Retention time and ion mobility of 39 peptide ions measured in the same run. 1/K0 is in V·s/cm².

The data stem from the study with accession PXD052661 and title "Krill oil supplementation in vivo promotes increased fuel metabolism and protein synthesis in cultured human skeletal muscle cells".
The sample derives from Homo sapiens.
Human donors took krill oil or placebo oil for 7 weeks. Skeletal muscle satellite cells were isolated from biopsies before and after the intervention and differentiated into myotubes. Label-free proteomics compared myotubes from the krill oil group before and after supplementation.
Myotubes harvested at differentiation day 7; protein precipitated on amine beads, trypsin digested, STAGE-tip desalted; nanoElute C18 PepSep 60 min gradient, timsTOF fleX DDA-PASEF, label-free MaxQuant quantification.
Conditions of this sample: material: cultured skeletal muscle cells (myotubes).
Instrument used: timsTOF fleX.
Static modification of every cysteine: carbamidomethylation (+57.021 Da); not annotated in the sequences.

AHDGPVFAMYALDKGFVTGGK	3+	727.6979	39.9	0.871
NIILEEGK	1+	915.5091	16.9	1.270
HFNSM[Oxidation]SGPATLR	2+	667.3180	10.2	0.875
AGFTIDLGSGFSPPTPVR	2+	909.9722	45.5	1.025
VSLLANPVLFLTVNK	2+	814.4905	55.6	0.970
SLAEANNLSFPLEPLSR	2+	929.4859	43.5	1.002
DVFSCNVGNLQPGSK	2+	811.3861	27.5	0.956
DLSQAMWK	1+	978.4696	25.1	1.270
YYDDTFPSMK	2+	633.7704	24.4	0.885
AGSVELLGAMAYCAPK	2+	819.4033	35.3	1.064
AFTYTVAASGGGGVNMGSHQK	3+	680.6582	20.4	0.904
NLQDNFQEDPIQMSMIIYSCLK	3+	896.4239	57.3	0.974
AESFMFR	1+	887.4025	22.5	1.255
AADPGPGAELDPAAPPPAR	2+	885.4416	22.3	1.009
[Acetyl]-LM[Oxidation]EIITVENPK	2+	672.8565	33.2	0.922
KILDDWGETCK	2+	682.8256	18.5	0.881
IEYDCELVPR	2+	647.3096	25.1	0.860
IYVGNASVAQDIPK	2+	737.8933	26.6	0.925
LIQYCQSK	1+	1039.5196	11.0	1.266
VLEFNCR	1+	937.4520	16.9	1.266
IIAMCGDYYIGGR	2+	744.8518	29.9	0.939
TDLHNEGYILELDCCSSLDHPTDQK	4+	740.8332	30.2	0.872
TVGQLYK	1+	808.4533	11.2	1.189
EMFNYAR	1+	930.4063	17.0	1.260
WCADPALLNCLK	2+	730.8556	36.5	0.929
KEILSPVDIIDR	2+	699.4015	31.6	0.902
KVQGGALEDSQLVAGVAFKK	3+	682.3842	25.8	0.874
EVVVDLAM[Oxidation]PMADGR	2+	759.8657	30.7	0.917
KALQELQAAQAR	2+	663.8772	11.5	0.870
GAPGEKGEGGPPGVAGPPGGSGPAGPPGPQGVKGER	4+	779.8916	16.9	0.950
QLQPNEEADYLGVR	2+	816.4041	25.5	0.960
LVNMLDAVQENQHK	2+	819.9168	24.9	1.011
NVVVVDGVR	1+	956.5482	17.6	1.272
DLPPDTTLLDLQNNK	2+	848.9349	37.1	0.982
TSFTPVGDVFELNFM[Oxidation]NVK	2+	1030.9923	50.9	1.069
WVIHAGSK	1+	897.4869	11.5	1.261
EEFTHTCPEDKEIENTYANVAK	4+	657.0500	22.3	0.870
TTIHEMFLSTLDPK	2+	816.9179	33.6	0.995
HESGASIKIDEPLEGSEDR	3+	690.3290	18.7	0.859